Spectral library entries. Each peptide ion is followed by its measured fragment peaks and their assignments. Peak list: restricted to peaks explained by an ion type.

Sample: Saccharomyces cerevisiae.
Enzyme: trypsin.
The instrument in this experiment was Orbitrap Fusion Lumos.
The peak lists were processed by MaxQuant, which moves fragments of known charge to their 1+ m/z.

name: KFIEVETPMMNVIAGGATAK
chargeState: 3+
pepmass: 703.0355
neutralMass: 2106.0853
msms:
  - {mz: 186.12, intensity: 6.5, assignment: "b3-H2O²⁺"}
  - {mz: 201.12, intensity: 4.7, assignment: "y2-NH3"}
  - {mz: 214.12, intensity: 4.5, assignment: "int NV"}
  - {mz: 218.15, intensity: 4.5, assignment: "y2"}
  - {mz: 229.10, intensity: 4.6, assignment: "int PM"}
  - {mz: 246.09, intensity: 9.3, assignment: "int MN"}
  - {mz: 319.20, intensity: 12.0, assignment: "y3"}
  - {mz: 447.26, intensity: 8.2, assignment: "y5"}
  - {mz: 474.18, intensity: 14.8, assignment: "int PMMN"}
  - {mz: 504.28, intensity: 43.2, assignment: "y6"}
  - {mz: 518.30, intensity: 6.0, assignment: "b4"}
  - {mz: 573.25, intensity: 5.6, assignment: "int PMMNV"}
  - {mz: 575.32, intensity: 82.2, assignment: "y7"}
  - {mz: 617.37, intensity: 13.6, assignment: "b5"}
  - {mz: 670.39, intensity: 4.1, assignment: "y8-H2O"}
  - {mz: 688.40, intensity: 100.0, assignment: "y8"}
  - {mz: 746.41, intensity: 13.6, assignment: "b6"}
  - {mz: 787.47, intensity: 18.9, assignment: "y9"}
  - {mz: 829.45, intensity: 20.2, assignment: "b7-H2O"}
  - {mz: 847.46, intensity: 48.1, assignment: "b7"}
  - {mz: 901.51, intensity: 27.3, assignment: "y10"}
  - {mz: 944.51, intensity: 4.5, assignment: "b8"}
  - {mz: 1032.55, intensity: 11.8, assignment: "y11"}
  - {mz: 1057.55, intensity: 7.8, assignment: "b9-H2O"}
  - {mz: 1075.55, intensity: 68.5, assignment: "b9"}
  - {mz: 1206.59, intensity: 28.1, assignment: "b10"}
  - {mz: 1260.65, intensity: 5.7, assignment: "y13"}
  - {mz: 1303.62, intensity: 4.7, assignment: "b11-NH3"}
  - {mz: 1320.63, intensity: 42.0, assignment: "b11"}
  - {mz: 1419.70, intensity: 23.4, assignment: "b12"}
Estimated confidence: very high, 99%

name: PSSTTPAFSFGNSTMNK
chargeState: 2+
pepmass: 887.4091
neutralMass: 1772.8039
msms:
  - {mz: 185.09, intensity: 11.7, assignment: "b2"}
  - {mz: 244.13, intensity: 2.8, assignment: "a3"}
  - {mz: 254.11, intensity: 19.5, assignment: "b3-H2O"}
  - {mz: 261.16, intensity: 4.9, assignment: "y2"}
  - {mz: 270.15, intensity: 2.2, assignment: "int TPA"}
  - {mz: 272.12, intensity: 8.7, assignment: "b3"}
  - {mz: 316.17, intensity: 3.4, assignment: "int PAF"}
  - {mz: 355.16, intensity: 13.8, assignment: "b4-H2O"}
  - {mz: 373.17, intensity: 4.1, assignment: "b4"}
  - {mz: 392.20, intensity: 3.7, assignment: "y3"}
  - {mz: 406.17, intensity: 2.5, assignment: "int SFGN"}
  - {mz: 456.21, intensity: 7.5, assignment: "b5-H2O"}
  - {mz: 474.22, intensity: 2.7, assignment: "b5"}
  - {mz: 493.24, intensity: 3.7, assignment: "y4"}
  - {mz: 580.28, intensity: 4.7, assignment: "y5"}
  - {mz: 694.32, intensity: 2.8, assignment: "y6"}
  - {mz: 751.34, intensity: 16.7, assignment: "y7"}
  - {mz: 898.41, intensity: 14.4, assignment: "y8"}
  - {mz: 985.44, intensity: 19.5, assignment: "y9"}
  - {mz: 1132.51, intensity: 19.1, assignment: "y10"}
  - {mz: 1186.53, intensity: 2.3, assignment: "y11-NH3"}
  - {mz: 1203.55, intensity: 5.7, assignment: "y11"}
  - {mz: 1283.58, intensity: 9.1, assignment: "y12-NH3"}
  - {mz: 1300.60, intensity: 100.0, assignment: "y12"}
  - {mz: 1401.65, intensity: 8.5, assignment: "y13"}
Estimated confidence: very high, 99%

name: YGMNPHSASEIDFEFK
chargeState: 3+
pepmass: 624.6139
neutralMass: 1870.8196
msms:
  - {mz: 193.10, intensity: 15.9, assignment: "a2"}
  - {mz: 207.12, intensity: 14.7, assignment: "int PH-CO"}
  - {mz: 215.14, intensity: 36.4, assignment: "int EI-CO"}
  - {mz: 221.09, intensity: 27.6, assignment: "b2"}
  - {mz: 225.10, intensity: 7.7, assignment: "int HS"}
  - {mz: 229.12, intensity: 8.6, assignment: "int ID"}
  - {mz: 235.12, intensity: 47.3, assignment: "int PH"}
  - {mz: 243.13, intensity: 9.2, assignment: "int EI"}
  - {mz: 276.17, intensity: 8.0, assignment: "y2-H2O"}
  - {mz: 277.12, intensity: 10.6, assignment: "int FE"}
  - {mz: 294.18, intensity: 62.5, assignment: "y2"}
  - {mz: 303.11, intensity: 9.9, assignment: "int GMN"}
  - {mz: 322.15, intensity: 9.8, assignment: "int PHS"}
  - {mz: 352.13, intensity: 8.7, assignment: "b3"}
  - {mz: 392.15, intensity: 8.7, assignment: "int DFE"}
  - {mz: 405.21, intensity: 12.3, assignment: "y3-H2O"}
  - {mz: 423.23, intensity: 11.5, assignment: "y3"}
  - {mz: 570.29, intensity: 43.4, assignment: "y4"}
  - {mz: 694.83, intensity: 19.4, assignment: "y12-H2O²⁺"}
  - {mz: 798.41, intensity: 25.8, assignment: "y6"}
  - {mz: 845.88, intensity: 11.0, assignment: "y15-H2O²⁺"}
  - {mz: 927.45, intensity: 11.6, assignment: "y7"}
  - {mz: 1014.48, intensity: 36.9, assignment: "y8"}
  - {mz: 1074.43, intensity: 14.1, assignment: "b10"}
  - {mz: 1085.52, intensity: 39.7, assignment: "y9"}
  - {mz: 1154.54, intensity: 14.6, assignment: "y10-H2O"}
  - {mz: 1172.55, intensity: 100.0, assignment: "y10"}
  - {mz: 1291.60, intensity: 26.2, assignment: "y11-H2O"}
  - {mz: 1302.54, intensity: 12.2, assignment: "b12"}
  - {mz: 1309.61, intensity: 69.1, assignment: "y11"}
  - {mz: 1406.66, intensity: 85.9, assignment: "y12"}
  - {mz: 1651.74, intensity: 13.8, assignment: "y14"}
  - {mz: 1708.77, intensity: 74.3, assignment: "y15"}
Estimated confidence: very high, 99%